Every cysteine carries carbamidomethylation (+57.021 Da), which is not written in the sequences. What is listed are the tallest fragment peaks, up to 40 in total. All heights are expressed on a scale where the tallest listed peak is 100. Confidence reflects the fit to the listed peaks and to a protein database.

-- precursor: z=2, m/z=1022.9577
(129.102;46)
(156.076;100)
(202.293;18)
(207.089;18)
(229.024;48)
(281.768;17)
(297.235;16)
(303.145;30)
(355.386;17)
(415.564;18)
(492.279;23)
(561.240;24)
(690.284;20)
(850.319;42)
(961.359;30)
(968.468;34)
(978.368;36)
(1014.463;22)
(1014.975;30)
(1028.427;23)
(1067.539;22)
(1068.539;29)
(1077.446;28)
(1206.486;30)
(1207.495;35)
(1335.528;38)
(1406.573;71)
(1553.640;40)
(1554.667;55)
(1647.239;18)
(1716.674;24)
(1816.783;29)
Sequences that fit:
  KTVYFAEEVQCEGNSFH (99%)
Modified residues: only the fixed ones
Chemical formula: C90H129N23O30S
Calculated monoisotopic mass: 2043.8996 Da
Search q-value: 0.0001
Source protein: Cysteine and glycine-rich protein 1 (CSRP1, P21291)
Measured neutral mass: 2043.901 Da
Order not shown by the fragments: K1-V3, G13-S15
Explained peaks: y1 at 156.076; y2 at 303.145; b4 at 492.279; y5 at 561.240; y6 at 690.284; y7 at 850.319; y8-NH3 at 961.359; b8 at 968.468; y8 at 978.368; precursor-NH3^2 at 1014.463; b9 at 1067.539; b9+i at 1068.539; y9 at 1077.446; y10 at 1206.486; y10+i at 1207.495; y11 at 1335.528; y12 at 1406.573; y13 at 1553.640; y14 at 1716.674

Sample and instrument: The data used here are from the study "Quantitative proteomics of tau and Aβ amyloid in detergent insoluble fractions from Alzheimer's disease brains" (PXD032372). The biological source of the sample is Homo sapiens. Sample conditions: material: frontal cortex; clinical group: Alzheimer's disease. Digestion: Lys-N. Fragmentation was carried out by HCD, with Orbitrap Eclipse as the instrument.